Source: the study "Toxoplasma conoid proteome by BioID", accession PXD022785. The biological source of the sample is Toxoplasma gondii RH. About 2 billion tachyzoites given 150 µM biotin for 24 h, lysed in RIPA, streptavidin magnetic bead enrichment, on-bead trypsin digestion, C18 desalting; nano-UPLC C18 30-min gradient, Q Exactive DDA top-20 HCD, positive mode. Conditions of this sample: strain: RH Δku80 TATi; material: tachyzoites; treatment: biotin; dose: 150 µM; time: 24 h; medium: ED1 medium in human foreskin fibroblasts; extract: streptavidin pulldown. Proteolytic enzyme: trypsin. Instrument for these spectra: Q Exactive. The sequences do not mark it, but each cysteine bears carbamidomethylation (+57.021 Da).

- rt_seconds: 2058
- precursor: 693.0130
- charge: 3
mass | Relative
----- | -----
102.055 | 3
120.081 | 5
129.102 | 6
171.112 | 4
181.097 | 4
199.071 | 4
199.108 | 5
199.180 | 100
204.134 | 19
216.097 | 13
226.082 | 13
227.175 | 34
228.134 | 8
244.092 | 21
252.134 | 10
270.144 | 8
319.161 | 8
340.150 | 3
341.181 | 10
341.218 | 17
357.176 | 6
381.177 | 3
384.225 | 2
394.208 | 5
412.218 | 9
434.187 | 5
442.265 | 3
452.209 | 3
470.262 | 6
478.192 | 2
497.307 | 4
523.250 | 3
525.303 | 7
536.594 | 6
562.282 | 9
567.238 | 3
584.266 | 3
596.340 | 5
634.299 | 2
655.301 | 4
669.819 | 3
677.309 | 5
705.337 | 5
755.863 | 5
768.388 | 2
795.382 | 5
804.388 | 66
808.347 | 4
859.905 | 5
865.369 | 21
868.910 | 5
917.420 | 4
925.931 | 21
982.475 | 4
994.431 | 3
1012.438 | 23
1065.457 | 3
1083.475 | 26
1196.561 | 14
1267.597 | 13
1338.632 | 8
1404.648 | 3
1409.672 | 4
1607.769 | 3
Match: IINEPTAAALAFGMDKDDGK, probability 0.99
Modifications: none; Error: -1.2 ppm; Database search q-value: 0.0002; Source protein: Heat shock protein (BN1205_000570, B6KHU4); Position in protein: 273-292; Protein's organism: Toxoplasma gondii; Precursor neutral mass: 2076.017 Da; Stretches of unproven order: G19-K20
Annotation: y2 = 204.13 | y3 = 319.16 | y4 = 434.19 | y5 = 562.28 | y6 = 677.31 | y7 = 808.35 | y8 = 865.37 | y9 = 1012.44 | y10 = 1083.48 | y11 = 1196.56 | y12 = 1267.60 | y12++ = 634.30 | y13 = 1338.63 | y13++ = 669.82 | y14 = 1409.67 | y14++ = 705.34 | y15++ = 755.86 | y16 = 1607.77 | y16++ = 804.39 | y17++ = 868.91 | y18++ = 925.93 | y19++ = 982.48 | b2 = 227.18 | b3 = 341.22 | b4 = 470.26 | y1-H2O = 129.10 | y9-H2O = 994.43 | y10-H2O = 1065.46 | y16-H2O++ = 795.38 | y17-H2O++ = 859.91 | y18-NH3++ = 917.42 | a2 = 199.18 | a4 = 442.27 | PT-CO internal = 171.11 | PT-H2O internal = 181.10 | PT internal = 199.11 | NE-CO internal = 216.10 | NE-H2O internal = 226.08 | IN internal = 228.13 | NE internal = 244.09 | PTA-H2O internal = 252.13 | PTA internal = 270.14 | PTAA internal = 341.18 | INE internal = 357.18 | PTAAA internal = 412.22 | PTAAAL internal = 525.30 | E immonium = 102.06 | F immonium = 120.08